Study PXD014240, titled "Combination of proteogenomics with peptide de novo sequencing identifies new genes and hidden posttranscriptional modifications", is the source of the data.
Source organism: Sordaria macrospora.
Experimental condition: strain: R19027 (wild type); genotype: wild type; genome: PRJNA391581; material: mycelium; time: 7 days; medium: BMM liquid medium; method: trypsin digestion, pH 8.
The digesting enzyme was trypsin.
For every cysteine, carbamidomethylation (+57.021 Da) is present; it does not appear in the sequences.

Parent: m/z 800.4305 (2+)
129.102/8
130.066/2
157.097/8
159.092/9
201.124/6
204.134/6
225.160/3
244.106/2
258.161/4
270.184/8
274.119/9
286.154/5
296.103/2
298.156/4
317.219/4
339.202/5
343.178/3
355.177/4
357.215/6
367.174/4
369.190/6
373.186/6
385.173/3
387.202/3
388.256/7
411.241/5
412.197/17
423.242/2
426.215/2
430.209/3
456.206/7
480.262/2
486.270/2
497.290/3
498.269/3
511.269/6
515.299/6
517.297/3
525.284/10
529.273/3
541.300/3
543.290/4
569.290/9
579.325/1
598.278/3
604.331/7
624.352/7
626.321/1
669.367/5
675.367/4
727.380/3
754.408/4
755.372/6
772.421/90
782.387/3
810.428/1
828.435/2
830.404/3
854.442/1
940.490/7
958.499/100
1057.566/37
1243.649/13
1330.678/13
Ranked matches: {"GVLSWVWPASEALGK": 0.99}
Modified residues: none | Elemental formula: C76H114N18O20 | Calculated monoisotopic mass: 1598.8457 Da | Mass error: +0.5 ppm | Intensity explained: 82% | Backbone bonds with an ion: 12 of 14 | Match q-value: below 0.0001 | Protein: Glycoside hydrolase family 30 protein (SMACR_04400, A0A8S8ZSW8) | Location: 442-456 | Protein's organism: Sordaria macrospora | Residues the ladder does not order: G1-V2, G14-K15
Labelled peaks: y2+ at 204.134 | y3+ at 317.219 | y4+ at 388.256 | y5+ at 517.297 | y6+ at 604.331 | y7+ at 675.367 | y8+ at 772.421 | y9+ at 958.499 | y10+ at 1057.566 | y11+ at 1243.649 | y12+ at 1330.678 | b2+ at 157.097 | b3+ at 270.184 | b4+ at 357.215 | b5+ at 543.290 | b7+ at 828.435 | y8-H2O+ at 754.408 | y9-H2O+ at 940.490 | b4-H2O+ at 339.202 | b5-H2O+ at 525.284 | b6-H2O+ at 624.352 | b7-H2O+ at 810.428 | a2+ at 129.102 | a5+ at 515.299 | LS internal at 201.124 | WV-CO internal at 258.161 | SW internal at 274.119 | WV internal at 286.154 | WPA internal at 355.177 | LSW-H2O internal at 369.190 | SWV internal at 373.186 | PASE internal at 385.173 | LSW internal at 387.202 | PASEA internal at 456.206 | VLSW internal at 486.270 | WVWP internal at 569.290 | Imm-W at 159.092